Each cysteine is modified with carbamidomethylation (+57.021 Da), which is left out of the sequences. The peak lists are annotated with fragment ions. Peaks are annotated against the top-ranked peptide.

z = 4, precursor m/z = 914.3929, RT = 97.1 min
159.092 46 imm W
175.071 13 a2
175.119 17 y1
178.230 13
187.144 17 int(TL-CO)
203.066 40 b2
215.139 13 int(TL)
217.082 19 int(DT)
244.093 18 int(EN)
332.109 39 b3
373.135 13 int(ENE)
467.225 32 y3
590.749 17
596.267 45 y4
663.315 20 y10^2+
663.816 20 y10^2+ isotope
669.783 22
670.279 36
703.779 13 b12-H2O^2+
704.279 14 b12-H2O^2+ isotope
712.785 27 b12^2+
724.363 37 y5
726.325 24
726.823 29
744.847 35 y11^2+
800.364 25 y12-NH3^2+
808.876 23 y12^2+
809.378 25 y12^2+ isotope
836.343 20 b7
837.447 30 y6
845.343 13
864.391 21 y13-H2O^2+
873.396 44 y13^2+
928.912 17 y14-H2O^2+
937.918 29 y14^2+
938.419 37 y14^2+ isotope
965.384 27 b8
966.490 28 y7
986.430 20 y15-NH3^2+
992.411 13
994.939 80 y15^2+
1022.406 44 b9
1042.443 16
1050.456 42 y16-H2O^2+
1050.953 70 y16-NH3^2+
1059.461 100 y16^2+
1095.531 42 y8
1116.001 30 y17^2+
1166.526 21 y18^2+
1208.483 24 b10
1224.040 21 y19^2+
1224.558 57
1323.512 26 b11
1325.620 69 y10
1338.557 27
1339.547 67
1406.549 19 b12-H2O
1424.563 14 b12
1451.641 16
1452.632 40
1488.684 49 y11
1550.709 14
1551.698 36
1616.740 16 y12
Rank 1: SDEFNKDEGWDTLENEEQYTEEELKEYER - confident
Elemental formula: C156H224N38O64
Monoisotopic mass: 3653.5442 Da
Error: -0.5 ppm
Matched intensity: 77%
Backbone bonds with an ion: 22 of 28
Precursor neutral mass: 3653.542 Da
Stretches of unproven order: S1-D2, F4-D7, T20-E21, Y27-E28

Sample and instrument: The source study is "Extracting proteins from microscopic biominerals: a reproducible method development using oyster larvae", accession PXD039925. In terms of species, the sample is from Magallana hongkongensis. Sample details: material: larval shell; time: larva. Enzymatic digestion was performed using trypsin. The instrument in this experiment was Orbitrap Fusion Lumos; ions were fragmented by HCD.